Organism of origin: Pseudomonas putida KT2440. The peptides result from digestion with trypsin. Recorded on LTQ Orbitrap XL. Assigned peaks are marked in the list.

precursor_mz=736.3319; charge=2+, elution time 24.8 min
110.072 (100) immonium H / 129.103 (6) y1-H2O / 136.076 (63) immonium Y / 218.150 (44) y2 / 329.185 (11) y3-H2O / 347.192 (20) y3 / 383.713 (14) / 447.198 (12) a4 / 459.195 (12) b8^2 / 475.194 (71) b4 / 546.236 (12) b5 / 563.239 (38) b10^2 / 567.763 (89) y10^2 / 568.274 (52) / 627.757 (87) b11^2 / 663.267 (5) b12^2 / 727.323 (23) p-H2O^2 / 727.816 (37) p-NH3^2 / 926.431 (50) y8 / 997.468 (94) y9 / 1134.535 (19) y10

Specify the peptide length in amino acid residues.
Residue count: 13.

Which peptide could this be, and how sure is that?
SSYHADQQAHEAK
Reliability: high
Alternatives: none found

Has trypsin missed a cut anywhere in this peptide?
Zero missed sites.

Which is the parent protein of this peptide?
Lipoyl synthase (lipA, Q88DM5), residues 323 to 335.